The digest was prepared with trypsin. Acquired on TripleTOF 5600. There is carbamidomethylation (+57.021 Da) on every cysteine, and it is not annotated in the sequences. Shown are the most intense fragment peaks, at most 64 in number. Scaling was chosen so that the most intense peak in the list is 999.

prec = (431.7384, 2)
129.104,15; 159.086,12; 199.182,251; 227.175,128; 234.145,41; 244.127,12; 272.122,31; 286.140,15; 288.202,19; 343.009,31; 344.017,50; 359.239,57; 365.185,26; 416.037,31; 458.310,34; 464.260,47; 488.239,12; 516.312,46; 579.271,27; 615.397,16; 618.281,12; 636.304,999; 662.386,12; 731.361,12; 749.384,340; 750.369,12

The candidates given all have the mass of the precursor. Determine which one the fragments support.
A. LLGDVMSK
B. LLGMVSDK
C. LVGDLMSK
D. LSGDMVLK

A. Matched b and y ions by option: 7 for A, 4 for B, 3 for C and 1 for D.

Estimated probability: 0.99
Peak annotations:
  129.104 y1-H2O
  199.182 a2
  227.175 b2
  234.145 y2
  272.122 internal-GDV
  286.140 internal-LGD
  365.185 y3
  464.260 y4
  579.271 y5
  618.281 y6-H2O
  636.304 y6
  749.384 y7